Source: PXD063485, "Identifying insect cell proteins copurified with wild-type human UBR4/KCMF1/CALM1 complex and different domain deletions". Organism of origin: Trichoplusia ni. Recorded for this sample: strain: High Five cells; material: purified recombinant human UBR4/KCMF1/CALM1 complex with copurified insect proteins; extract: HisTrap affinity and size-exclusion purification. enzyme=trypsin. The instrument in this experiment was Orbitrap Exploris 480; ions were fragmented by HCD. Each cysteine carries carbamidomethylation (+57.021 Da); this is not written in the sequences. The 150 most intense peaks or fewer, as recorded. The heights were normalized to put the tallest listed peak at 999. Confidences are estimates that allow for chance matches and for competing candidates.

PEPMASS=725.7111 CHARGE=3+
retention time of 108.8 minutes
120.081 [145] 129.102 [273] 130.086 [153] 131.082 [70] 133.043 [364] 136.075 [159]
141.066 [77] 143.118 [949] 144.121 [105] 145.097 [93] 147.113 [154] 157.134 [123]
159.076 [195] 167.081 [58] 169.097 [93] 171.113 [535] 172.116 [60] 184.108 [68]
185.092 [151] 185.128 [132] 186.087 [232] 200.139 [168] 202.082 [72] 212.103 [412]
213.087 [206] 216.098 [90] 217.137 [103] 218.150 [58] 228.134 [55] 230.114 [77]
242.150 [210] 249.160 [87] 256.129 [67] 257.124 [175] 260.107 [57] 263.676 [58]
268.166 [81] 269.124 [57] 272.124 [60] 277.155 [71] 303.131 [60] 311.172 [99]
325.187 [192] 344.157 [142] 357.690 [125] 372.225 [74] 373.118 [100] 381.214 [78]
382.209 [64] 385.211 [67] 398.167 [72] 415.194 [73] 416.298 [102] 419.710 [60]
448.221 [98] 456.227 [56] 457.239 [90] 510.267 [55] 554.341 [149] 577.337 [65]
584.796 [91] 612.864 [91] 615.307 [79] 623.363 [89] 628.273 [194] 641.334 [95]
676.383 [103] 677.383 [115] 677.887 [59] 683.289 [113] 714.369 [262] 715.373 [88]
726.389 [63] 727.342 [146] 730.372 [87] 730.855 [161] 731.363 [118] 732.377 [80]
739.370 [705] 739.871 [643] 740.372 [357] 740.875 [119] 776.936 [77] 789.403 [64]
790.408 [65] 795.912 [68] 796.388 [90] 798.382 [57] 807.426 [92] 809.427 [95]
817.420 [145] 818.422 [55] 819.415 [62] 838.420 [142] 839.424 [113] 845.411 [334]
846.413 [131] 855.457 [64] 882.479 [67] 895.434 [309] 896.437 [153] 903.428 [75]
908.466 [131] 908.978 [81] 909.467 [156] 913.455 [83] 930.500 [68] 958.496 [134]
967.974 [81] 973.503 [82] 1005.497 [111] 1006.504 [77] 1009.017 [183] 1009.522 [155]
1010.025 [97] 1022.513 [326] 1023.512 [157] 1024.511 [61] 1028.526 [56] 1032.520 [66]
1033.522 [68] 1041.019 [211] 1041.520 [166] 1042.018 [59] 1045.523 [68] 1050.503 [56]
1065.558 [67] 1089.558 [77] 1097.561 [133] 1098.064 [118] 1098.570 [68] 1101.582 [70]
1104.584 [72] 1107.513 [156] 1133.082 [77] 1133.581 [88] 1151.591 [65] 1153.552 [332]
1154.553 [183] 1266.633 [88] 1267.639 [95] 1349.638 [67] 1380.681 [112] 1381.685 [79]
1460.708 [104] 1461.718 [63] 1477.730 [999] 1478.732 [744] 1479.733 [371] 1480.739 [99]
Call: GIASAANIPNLMNTMMELRK
Certainty: 0.99
Alternatives: none
Modifications: none
Chemical formula: C91H159N27O28S3
Calculated mass: 2174.1010 Da
Error: +4.8 ppm
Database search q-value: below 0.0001
Organism: Trichoplusia ni
Residues whose order the peaks leave open: G1-I2, S4-N7, M16-E17, L18-R19
Peaks accounted for: 129.10 y1-H2O, 130.09 y1-NH3, 143.12 a2, 144.12 a2+i, 147.11 y1, 171.11 b2, 172.12 b2+i, 200.14 y3-NH3²⁺, 212.10 internal ASA-H2O, 230.11 internal ASA, 242.15 b3, 257.12 internal AAN, 311.17 b4-H2O, 325.19 internal NIP, 344.16 internal SAAN, 382.21 b5-H2O, 416.30 y3, 456.23 internal PNLM, 676.38 y5, 730.86 y12-NH3²⁺, 731.36 y12-NH3²⁺+i, 739.37 y12²⁺, 739.87 y12²⁺+i, 740.37 y12²⁺+2i, 740.88 y12²⁺+3i, 789.40 y6-H2O, 790.41 y6-H2O+i, 795.91 y13²⁺, 807.43 y6, 908.47 y7, 1022.51 y8, 1023.51 y8+i, 1024.51 y8+2i, 1153.55 y9, 1154.55 y9+i, 1266.63 y10, 1267.64 b13, 1380.68 y11, 1381.69 y11+i, 1460.71 y12-NH3, 1461.72 y12-NH3+i, 1477.73 y12, 1478.73 y12+i, 1479.73 y12+2i, 1480.74 y12+3i